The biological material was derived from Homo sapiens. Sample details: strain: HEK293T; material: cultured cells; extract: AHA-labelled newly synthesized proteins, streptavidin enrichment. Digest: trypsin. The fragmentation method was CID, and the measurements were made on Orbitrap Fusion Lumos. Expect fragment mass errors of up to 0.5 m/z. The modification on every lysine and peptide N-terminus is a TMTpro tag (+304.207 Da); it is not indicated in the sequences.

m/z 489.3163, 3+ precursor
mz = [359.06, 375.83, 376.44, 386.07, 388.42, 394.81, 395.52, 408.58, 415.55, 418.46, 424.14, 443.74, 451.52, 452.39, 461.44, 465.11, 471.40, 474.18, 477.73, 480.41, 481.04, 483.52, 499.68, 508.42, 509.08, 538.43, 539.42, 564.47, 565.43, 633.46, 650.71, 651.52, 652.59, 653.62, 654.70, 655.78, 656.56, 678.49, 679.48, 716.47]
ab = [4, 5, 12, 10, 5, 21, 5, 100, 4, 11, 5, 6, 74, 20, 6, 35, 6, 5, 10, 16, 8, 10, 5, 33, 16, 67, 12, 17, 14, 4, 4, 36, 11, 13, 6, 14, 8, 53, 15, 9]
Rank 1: FLIHLSK - 99%
PTMs: only the fixed ones; Mass error: -2.9 ppm; Bond coverage: 3 of 6; Precursor neutral mass: 1464.927 Da
Interpreted peaks:
394.81  y4(2+)
408.58  b4(2+)
451.52  y5(2+) or y1
465.11  b5(2+)
483.52  prec-H2O(3+)
538.43  y2
539.42  y2 isotope
633.46  y3-H2O
651.52  y3
652.59  y3 isotope
678.49  b3
679.48  b3 isotope